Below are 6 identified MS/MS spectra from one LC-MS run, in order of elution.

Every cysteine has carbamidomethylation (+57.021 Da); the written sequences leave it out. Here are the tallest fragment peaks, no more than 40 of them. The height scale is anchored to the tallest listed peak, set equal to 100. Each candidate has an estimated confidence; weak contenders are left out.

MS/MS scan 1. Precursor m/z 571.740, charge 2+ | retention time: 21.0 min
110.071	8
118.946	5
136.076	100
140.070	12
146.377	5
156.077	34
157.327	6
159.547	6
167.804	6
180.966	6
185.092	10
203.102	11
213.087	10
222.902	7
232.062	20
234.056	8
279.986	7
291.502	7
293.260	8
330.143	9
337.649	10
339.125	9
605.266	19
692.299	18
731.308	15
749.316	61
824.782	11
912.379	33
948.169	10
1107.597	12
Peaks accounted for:
156.08: y1
605.27: y5
692.30: y6
749.32: y7
912.38: y8
337.65: y6-18^2
731.31: y7-18
213.09: b2-18
203.10: a2
110.07: immonium H
136.08: immonium Y
Assignment: ETYGSGTQYH
Confidence: 0.99
Modifications: none
Share of listed intensity explained: 66%
Source protein: Vacuolar protein-sorting-associated protein 36 (VPS36, Q86VN1)
Position in protein: 233-242
Observed mass: 1141.465 Da
Order not fixed by the main ion series: E1-T2, G6-Y9

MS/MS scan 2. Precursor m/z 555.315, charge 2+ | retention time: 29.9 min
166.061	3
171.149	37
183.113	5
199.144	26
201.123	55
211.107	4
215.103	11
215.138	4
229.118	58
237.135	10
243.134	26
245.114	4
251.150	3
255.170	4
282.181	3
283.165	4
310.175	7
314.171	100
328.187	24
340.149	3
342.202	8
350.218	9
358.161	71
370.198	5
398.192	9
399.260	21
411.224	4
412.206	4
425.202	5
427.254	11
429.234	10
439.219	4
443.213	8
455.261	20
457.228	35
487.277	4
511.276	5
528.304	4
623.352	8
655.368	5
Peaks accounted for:
455.26: y4
623.35: y6
237.14: b2
350.22: b3
487.28: b4
655.37: b6
328.19: b6^2
Assignment: VHLHPAPPNK
Confidence: 0.90
Modifications: none
Share of listed intensity explained: 12%
Source protein: Vacuolar protein-sorting-associated protein 36 (VPS36, Q86VN1)
Position in protein: 84-93
Observed mass: 1108.615 Da
Order not fixed by the main ion series: V1-H2, P5-A6, P7-K10

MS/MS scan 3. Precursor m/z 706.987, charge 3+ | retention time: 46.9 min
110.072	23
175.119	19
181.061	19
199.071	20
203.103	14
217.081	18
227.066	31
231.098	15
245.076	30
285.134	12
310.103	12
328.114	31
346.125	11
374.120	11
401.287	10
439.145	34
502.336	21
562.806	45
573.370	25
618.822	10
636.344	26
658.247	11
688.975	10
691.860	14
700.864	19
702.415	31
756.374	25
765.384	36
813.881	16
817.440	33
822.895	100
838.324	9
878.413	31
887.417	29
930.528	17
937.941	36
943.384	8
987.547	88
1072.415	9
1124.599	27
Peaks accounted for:
175.12: y1
401.29: y3
502.34: y4
573.37: y5
702.42: y6
817.44: y7
930.53: y8
987.55: y9
1124.60: y10
562.81: y10^2
636.34: y11^2
700.86: y12^2
765.38: y13^2
822.90: y14^2
887.42: y15^2
937.94: y16^2
245.08: b2
346.13: b3
691.86: y12-18^2
756.37: y13-18^2
878.41: y15-18^2
227.07: b2-18
328.11: b3-18
217.08: a2
203.10: int(TE-28)
231.10: int(TE)
285.13: int(FH)
374.12: int(EDE)
110.07: immonium H
Assignment: EDTEDEEFHGLDEATLLR
Confidence: 0.99
Modifications: none
Share of listed intensity explained: 84%
Source protein: Vacuolar protein-sorting-associated protein 25 (VPS25, Q9BRG1)
Position in protein: 134-151
Observed mass: 2117.939 Da
Order not fixed by the main ion series: E1-D2

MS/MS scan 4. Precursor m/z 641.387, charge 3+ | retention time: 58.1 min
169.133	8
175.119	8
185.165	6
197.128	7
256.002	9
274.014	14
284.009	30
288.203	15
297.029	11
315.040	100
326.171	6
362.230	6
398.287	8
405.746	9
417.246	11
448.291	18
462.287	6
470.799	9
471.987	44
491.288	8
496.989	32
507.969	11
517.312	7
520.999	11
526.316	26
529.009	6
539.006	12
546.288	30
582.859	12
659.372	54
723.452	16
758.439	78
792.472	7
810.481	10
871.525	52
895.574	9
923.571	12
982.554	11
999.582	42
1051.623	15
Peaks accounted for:
175.12: y1
288.20: y2
417.25: y3
546.29: y4
659.37: y5
758.44: y6
871.53: y7
999.58: y8
398.29: b3
723.45: b6
362.23: b6^2
810.48: b7
405.75: b7^2
923.57: b8
462.29: b8^2
1051.62: b9
526.32: b9^2
582.86: b10^2
982.55: y8-17
491.29: y8-18^2
792.47: b7-18
517.31: b9-18^2
895.57: a8
169.13: int(PV-28)
197.13: int(PV)
326.17: int(PVE)
Assignment: RKLPVESIQIVLEELR
Confidence: 0.99
Modifications: none
Share of listed intensity explained: 60%
Source protein: Vacuolar protein-sorting-associated protein 25 (VPS25, Q9BRG1)
Position in protein: 67-82
Observed mass: 1921.139 Da
Order not fixed by the main ion series: R1-L3, P4-E6

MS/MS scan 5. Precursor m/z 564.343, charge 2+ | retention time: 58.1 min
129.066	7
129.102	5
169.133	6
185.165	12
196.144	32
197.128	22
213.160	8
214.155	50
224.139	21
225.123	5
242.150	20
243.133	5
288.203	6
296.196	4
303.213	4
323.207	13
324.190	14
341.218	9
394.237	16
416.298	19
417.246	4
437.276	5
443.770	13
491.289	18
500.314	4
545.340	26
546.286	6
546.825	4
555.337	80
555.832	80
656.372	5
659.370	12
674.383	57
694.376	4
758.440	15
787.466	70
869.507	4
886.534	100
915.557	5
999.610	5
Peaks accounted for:
303.21: y2
416.30: y3
545.34: y4
674.38: y5
787.47: y6
394.24: y6^2
886.53: y7
443.77: y7^2
999.61: y8
500.31: y8^2
242.15: b2
341.22: b3
491.29: b8^2
129.10: y1-18
656.37: y5-18
869.51: y7-17
224.14: b2-18
225.12: b2-17
323.21: b3-18
324.19: b3-17
437.28: b4-17
694.38: b6-18
214.16: a2
555.34: parent-18^2
555.83: parent-17^2
185.17: int(IV-28)
213.16: int(IV)
243.13: int(LE)
Assignment: QIVLEELRK
Confidence: 0.99
Modifications: none
Share of listed intensity explained: 85%
Source protein: Vacuolar protein-sorting-associated protein 25 (VPS25, Q9BRG1)
Position in protein: 75-83
Observed mass: 1126.671 Da
Order not fixed by the main ion series: none

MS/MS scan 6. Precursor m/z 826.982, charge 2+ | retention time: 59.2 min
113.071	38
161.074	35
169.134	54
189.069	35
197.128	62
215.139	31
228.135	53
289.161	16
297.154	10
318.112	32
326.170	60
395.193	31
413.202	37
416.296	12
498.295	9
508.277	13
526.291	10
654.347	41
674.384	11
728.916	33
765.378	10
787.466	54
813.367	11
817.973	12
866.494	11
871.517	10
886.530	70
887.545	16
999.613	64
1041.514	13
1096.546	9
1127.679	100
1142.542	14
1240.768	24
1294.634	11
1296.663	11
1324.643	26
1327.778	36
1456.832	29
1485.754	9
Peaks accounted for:
416.30: y3
674.38: y5
787.47: y6
886.53: y7
999.61: y8
1127.68: y9
1240.77: y10
1327.78: y11
1456.83: y12
728.92: y12^2
197.13: b2
326.17: b3
413.20: b4
526.29: b5
654.35: b6
866.49: b8
395.19: b4-18
508.28: b5-18
169.13: a2
817.97: parent-18^2
Assignment: PVESIQIVLEELRK
Confidence: 0.99
Modifications: none
Share of listed intensity explained: 66%
Source protein: Vacuolar protein-sorting-associated protein 25 (VPS25, Q9BRG1)
Position in protein: 70-83
Observed mass: 1651.949 Da
Order not fixed by the main ion series: P1-V2, L12-K14

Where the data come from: Sample organism: Homo sapiens. Fragmentation by HCD.